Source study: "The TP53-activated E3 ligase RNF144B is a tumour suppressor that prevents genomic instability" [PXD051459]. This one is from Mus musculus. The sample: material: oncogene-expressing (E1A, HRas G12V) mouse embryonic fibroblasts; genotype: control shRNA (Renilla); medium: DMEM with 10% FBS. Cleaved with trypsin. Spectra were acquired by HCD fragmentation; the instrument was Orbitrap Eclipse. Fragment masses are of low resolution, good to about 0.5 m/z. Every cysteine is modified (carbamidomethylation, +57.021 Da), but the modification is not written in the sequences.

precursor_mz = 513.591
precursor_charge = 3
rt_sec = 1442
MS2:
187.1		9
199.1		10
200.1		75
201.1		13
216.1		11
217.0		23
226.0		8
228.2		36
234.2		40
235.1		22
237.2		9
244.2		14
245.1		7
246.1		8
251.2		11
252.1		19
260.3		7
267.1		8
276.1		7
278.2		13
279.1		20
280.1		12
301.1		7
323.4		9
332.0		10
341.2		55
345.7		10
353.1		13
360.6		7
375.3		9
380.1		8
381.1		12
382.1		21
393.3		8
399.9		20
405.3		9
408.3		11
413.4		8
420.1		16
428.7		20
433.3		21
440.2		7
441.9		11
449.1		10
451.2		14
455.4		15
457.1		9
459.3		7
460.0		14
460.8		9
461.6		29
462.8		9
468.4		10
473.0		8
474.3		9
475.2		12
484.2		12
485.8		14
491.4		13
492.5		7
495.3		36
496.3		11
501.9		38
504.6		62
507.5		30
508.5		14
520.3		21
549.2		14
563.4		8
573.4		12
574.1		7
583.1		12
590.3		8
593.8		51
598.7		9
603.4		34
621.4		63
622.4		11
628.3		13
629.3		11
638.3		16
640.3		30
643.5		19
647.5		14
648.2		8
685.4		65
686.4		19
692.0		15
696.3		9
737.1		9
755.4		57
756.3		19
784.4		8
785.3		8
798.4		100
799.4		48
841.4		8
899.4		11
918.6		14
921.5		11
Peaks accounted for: 244.2 (y2), 341.2 (y3), 455.4 (y4), 228.2 (y4 2+), 640.3 (y6), 755.4 (y7), 460.0 (y8 2+), 692.0 (y12 2+), 433.3 (b3), 520.3 (b4), 621.4 (b5), 784.4 (b6), 899.4 (b7), 405.3 (a3), 622.4 (b5 isotope), 756.3 (y7 isotope)
Peptide call: RYLSTYDGQNPPK
Assignment confidence: 99%
Mods: none; Monoisotopic mass: 1537.7525 Da; Intensity explained: 22%; Organism: Mus musculus; Stretches of unproven order: Y2-L3, G8-Q9, P12-K13